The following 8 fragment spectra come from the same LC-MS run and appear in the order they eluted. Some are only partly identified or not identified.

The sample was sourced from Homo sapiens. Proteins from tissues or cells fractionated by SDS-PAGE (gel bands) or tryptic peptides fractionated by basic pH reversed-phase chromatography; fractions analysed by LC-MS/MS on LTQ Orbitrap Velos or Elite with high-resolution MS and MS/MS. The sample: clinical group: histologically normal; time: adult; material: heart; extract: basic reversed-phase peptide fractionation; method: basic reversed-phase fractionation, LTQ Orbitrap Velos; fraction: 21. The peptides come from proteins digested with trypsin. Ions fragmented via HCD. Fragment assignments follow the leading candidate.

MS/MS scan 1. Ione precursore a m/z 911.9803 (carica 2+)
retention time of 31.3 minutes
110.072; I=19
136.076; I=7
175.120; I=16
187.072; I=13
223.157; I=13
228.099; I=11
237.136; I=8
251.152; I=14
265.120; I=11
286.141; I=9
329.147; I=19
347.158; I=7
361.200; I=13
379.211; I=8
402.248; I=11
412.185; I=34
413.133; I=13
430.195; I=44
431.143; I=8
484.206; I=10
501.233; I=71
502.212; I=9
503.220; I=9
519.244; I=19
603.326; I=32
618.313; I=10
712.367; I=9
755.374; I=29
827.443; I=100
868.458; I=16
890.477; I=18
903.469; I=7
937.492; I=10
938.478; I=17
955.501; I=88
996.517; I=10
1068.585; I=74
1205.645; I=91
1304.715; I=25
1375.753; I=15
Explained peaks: y_7 at 827.44, y_10 at 1205.65, y_8 at 955.50, y_9 at 1068.59, b_5-H2O at 501.23, b_4-H2O at 430.20, y_10^2 at 603.33, b_7 at 755.37, y_11 at 1304.72, Imm-H at 110.07, b_3-H2O at 329.15, b_5 at 519.24, y_8-NH3 at 938.48, b_8 at 868.46, y_1 at 175.12, y_12 at 1375.75, HI internal at 251.15, HI-CO internal at 223.16, y_3 at 402.25, b_2-H2O at 228.10, b_6 at 618.31, b_9 at 996.52, y_8-H2O at 937.49, HIQ internal at 379.21, VH internal at 237.14, b_3 at 347.16, p-NH3^2 at 903.47
Likeliest peptide: [Carbamyl]-TTTTAVHIQPAQEQVR
ID confidence: 0.99
Calculated monoisotopic mass: 1821.9333 Da; Protein match: Titin (TTN, Q8WZ42)

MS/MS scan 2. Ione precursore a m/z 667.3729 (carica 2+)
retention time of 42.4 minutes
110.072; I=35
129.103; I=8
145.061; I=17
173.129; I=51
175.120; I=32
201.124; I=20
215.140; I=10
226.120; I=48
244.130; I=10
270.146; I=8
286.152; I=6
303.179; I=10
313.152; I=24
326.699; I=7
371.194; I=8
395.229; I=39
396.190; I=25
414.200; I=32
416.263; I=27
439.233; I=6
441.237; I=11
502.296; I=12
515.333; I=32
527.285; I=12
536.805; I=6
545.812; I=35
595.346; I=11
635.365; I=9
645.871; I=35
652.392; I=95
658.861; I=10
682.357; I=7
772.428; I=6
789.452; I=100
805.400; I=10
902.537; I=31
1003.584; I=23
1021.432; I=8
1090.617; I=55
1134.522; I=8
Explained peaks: y_6 at 789.45, y_5 at 652.39, y_9 at 1090.62, b_2-H2O at 226.12, y_6^2 at 395.23, Imm-H at 110.07, y_9^2 at 545.81, y_1 at 175.12, y_4 at 515.33, b_4-H2O at 414.20, y_7 at 902.54, y_3 at 416.26, b_3-H2O at 313.15, y_8 at 1003.58, b_1 at 145.06, y_8^2 at 502.30, b_5-H2O at 527.29, y_10^2 at 595.35, b_2 at 244.13, p-NH3^2 at 658.86, y_2 at 303.18, TL internal at 215.14, y_5-NH3 at 635.37, y_5^2 at 326.70, b_6 at 682.36, STLH internal at 439.23, y_9-H2O^2 at 536.81, y_2-NH3 at 286.15, y_6-NH3 at 772.43
Likeliest peptide: [Carbamyl]-TVSTLHHVLQR
ID confidence: 0.99
Calculated monoisotopic mass: 1332.7262 Da; Protein match: Pyridoxal kinase (PDXK, O00764)

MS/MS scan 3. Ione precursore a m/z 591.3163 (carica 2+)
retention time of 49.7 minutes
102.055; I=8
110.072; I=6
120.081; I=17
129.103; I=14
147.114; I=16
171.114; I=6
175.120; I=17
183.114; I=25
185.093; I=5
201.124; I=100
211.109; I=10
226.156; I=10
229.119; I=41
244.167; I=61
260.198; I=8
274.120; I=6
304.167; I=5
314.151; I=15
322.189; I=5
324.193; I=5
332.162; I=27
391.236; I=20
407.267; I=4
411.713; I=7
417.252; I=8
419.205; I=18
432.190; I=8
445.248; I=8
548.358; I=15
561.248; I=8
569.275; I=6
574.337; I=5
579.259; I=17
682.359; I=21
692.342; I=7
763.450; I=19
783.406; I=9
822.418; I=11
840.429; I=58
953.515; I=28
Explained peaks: a_2 at 201.12, y_2 at 244.17, y_8 at 840.43, b_2 at 229.12, y_9 at 953.52, y_6 at 682.36, y_3 at 391.24, Imm-F at 120.08, y_1 at 147.11, y_1-H2O at 129.10, y_8-H2O at 822.42, b_2-H2O at 211.11, y_2-H2O at 226.16, y_7 at 783.41, a_1 at 102.06, y_8-H2O^2 at 411.71, IG internal at 171.11, y_5-H2O^2 at 304.17, b_3-H2O at 324.19
Likeliest peptide: Q[Deamidated]VIGTGSFFPK
ID confidence: 0.99
Calculated monoisotopic mass: 1180.6128 Da; Protein match: Four and a half LIM domains protein 1 (FHL1, Q13642)

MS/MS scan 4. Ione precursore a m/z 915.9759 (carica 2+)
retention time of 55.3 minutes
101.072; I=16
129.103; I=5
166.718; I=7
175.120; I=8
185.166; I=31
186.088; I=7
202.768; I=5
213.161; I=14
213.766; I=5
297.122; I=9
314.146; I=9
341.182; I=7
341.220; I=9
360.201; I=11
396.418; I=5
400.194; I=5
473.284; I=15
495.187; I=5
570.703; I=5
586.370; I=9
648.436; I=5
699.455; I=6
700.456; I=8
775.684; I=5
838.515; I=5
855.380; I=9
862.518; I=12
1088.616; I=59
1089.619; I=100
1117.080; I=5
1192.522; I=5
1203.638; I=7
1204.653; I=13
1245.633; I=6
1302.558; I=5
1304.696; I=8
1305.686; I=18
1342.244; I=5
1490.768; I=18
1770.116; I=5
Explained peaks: y_9 at 1088.62, a_2 at 185.17, y_13 at 1490.77, Imm-Q at 101.07, y_4 at 473.28, b_2 at 213.16, y_7 at 862.52, y_3 at 360.20, b_3 at 341.22, y_5 at 586.37, y_1 at 175.12, y_11 at 1304.70, QG internal at 186.09, y_10 at 1203.64, y_6 at 699.46
Likeliest peptide: VIQGQ[Deamidated]TDPEYLLLGQR
ID confidence: 0.90
Calculated monoisotopic mass: 1829.9523 Da; Protein match: Spectrin beta chain, erythrocytic (SPTB, P11277)

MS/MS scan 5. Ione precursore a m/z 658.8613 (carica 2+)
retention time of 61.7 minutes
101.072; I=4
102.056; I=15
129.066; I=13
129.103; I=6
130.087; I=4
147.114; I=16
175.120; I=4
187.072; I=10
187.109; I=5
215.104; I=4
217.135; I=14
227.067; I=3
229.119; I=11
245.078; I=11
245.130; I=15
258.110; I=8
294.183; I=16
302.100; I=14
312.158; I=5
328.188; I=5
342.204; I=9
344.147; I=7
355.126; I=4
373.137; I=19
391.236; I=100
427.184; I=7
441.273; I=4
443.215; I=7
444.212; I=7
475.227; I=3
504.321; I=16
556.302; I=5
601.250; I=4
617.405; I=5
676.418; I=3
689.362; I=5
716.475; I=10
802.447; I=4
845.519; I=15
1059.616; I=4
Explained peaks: y_3 at 391.24, b_4 at 373.14, y_4 at 504.32, y_2 at 294.18, y_1 at 147.11, Imm-E at 102.06, y_7 at 845.52, PF internal at 245.13, GED internal at 302.10, PF-CO internal at 217.14, b_2 at 129.07, VQ[Deamidated] internal at 229.12, ED internal at 245.08, y_6 at 716.48, GE internal at 187.07, Q[Deamidated]VL internal at 342.20, b_3 at 258.11, DVQ[Deamidated]V internal at 443.22, EDV internal at 344.15, y_1-H2O at 129.10, y_5 at 617.41, VQ[Deamidated]V internal at 328.19, DV-CO internal at 187.11, DV internal at 215.10, y_9 at 1059.62, b_4-H2O at 355.13, y_1-NH3 at 130.09, b_6 at 601.25, VQ[Deamidated]VL internal at 441.27, a_2 at 101.07, ED-H2O internal at 227.07
Likeliest peptide: AGEDVQ[Deamidated]VLIPFK
ID confidence: 0.99
Calculated monoisotopic mass: 1315.7024 Da; Protein match: Titin (TTN, Q8WZ42)

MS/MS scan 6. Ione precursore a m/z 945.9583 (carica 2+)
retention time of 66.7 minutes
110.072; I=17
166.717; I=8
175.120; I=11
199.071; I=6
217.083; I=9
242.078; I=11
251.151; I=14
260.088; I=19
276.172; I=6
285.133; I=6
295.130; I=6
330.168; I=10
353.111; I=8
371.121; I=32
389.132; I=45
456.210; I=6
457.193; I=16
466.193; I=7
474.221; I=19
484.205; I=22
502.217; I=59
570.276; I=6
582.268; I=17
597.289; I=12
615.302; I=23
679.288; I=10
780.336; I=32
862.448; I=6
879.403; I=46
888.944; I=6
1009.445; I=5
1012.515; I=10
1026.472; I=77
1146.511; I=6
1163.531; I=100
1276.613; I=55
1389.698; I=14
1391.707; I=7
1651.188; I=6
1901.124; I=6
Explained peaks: y_9 at 1163.53, y_8 at 1026.47, b_5 at 502.22, y_10 at 1276.61, y_7 at 879.40, b_4 at 389.13, y_6 at 780.34, b_4-H2O at 371.12, b_6 at 615.30, b_5-H2O at 484.21, a_5 at 474.22, b_3 at 260.09, Imm-H at 110.07, y_9^2 at 582.27, LH internal at 251.15, y_11 at 1389.70, b_6-H2O at 597.29, b_3-H2O at 242.08, y_1 at 175.12, SEL internal at 330.17, b_9 at 1012.52, y_5 at 679.29, SE internal at 217.08, y_9-NH3 at 1146.51, SE-H2O internal at 199.07, y_8-NH3 at 1009.45
Likeliest peptide: DGSELILHFVTQ[Deamidated]C[Carbamidomethyl]NTR
ID confidence: 0.55
Close rivals: DGSELILHFVTQC[Carbamidomethyl]N[Deamidated]TR 0.45
Protein match: Ubiquinone biosynthesis protein COQ9, mitochondrial (COQ9, O75208)

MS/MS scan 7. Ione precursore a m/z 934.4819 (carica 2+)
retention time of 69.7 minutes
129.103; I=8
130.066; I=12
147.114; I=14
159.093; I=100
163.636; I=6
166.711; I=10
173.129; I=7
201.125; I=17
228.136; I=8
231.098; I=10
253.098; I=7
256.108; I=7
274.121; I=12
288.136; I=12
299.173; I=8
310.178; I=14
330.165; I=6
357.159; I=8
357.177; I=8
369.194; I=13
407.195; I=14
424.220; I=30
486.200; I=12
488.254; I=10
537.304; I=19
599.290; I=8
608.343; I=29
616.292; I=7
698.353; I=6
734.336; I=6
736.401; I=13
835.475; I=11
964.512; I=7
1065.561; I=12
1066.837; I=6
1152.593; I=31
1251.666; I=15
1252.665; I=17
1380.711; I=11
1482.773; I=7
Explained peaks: Imm-W at 159.09, y_10 at 1152.59, y_3 at 424.22, y_5 at 608.34, y_4 at 537.30, b_2 at 201.13, y_11 M+1 at 1252.67, y_11 at 1251.67, y_2 at 310.18, y_3-NH3 at 407.20, y_1 at 147.11, y_6 at 736.40, b_3-H2O at 369.19, y_9 at 1065.56, WT internal at 288.14, SW internal at 274.12, y_7 at 835.48, y_12 at 1380.71, TQ[Deamidated] internal at 231.10, b_4 at 488.25, VQ internal at 228.14, b_5-H2O at 599.29, VQA internal at 299.17, EVQ internal at 357.18, y_1-H2O at 129.10, y_8 at 964.51, a_2 at 173.13, SW-H2O internal at 256.11, b_6-H2O at 698.35, TQ[Deamidated]V internal at 330.17
Likeliest peptide: LSWTQ[Deamidated]VSTEVQALNYK
ID confidence: 0.98
Calculated monoisotopic mass: 1866.9363 Da; Protein match: Titin (TTN, Q8WZ42)

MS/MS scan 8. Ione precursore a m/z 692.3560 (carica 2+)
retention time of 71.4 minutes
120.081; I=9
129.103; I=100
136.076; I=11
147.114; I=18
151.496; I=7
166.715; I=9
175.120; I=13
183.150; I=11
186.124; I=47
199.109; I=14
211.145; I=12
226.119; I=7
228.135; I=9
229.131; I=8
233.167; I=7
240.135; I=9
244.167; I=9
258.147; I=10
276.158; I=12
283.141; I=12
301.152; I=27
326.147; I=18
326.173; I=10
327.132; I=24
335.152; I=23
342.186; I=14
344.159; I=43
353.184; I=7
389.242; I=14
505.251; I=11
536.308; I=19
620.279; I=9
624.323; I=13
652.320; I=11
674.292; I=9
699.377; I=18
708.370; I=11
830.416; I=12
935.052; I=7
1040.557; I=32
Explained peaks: y_1-H2O at 129.10, b_3 at 344.16, y_8 at 1040.56, b_3-NH3 at 327.13, y_4 at 536.31, y_5 at 699.38, y_1 at 147.11, b_3-H2O at 326.15, PLM internal at 342.19, y_3 at 389.24, y_6 at 830.42, y_2 at 276.16, PLMY internal at 505.25, Imm-Y at 136.08, PLMYF internal at 652.32, DPL internal at 326.17, y_2-H2O at 258.15, Imm-F at 120.08, b_2 at 229.13
Likeliest peptide: [Carbamyl]-GKDPLMYFIEK
ID confidence: 0.99
Calculated monoisotopic mass: 1382.6904 Da; Protein match: Myomesin-2 (MYOM2, P54296)